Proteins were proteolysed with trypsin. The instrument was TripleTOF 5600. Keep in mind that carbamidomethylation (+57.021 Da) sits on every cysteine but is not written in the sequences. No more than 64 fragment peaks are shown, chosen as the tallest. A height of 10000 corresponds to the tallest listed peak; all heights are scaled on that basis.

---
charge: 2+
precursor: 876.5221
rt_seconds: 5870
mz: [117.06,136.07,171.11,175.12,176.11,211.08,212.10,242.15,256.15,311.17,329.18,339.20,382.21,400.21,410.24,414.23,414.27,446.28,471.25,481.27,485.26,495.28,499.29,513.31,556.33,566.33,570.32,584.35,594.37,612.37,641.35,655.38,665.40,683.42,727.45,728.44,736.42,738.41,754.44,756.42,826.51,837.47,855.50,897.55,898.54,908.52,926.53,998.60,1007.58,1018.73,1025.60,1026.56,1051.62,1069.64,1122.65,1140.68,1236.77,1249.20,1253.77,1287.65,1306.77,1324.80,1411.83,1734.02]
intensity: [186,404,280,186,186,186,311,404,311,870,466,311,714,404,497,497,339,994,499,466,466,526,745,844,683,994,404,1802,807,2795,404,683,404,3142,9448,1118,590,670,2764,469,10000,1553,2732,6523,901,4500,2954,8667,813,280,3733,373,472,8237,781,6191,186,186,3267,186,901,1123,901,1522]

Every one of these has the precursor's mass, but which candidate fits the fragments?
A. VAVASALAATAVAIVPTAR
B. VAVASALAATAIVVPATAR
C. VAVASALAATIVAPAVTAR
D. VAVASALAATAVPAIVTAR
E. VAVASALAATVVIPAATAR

D fits best. b and y ions matched to peaks: 17 for A, 15 for B, 15 for C, 20 for D and 13 for E.

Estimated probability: 98%
Marked peaks: 175.12 -> y1+, 446.28 -> y4+, 727.45 -> y7+, 826.51 -> y8+, 897.55 -> y9+, 998.60 -> y10+, 1069.64 -> y11+, 1140.68 -> y12+, 1253.77 -> y13+, 1324.80 -> y14+, 1411.83 -> y15+, 499.29 -> b6+, 612.37 -> b7+, 683.42 -> b8+, 754.44 -> b9+, 855.50 -> b10+, 926.53 -> b11+, 1025.60 -> b12+, 1122.65 -> b13+, 1306.77 -> b15+, 1051.62 -> y11-H2O+, 410.24 -> b5-H2O+, 594.37 -> b7-H2O+, 665.40 -> b8-H2O+, 837.47 -> b10-H2O+, 908.52 -> b11-H2O+, 1007.58 -> b12-H2O+, 898.54 -> a11+, 242.15 -> internal-AVA, 329.18 -> internal-AVAS, 339.20 -> internal-AVPA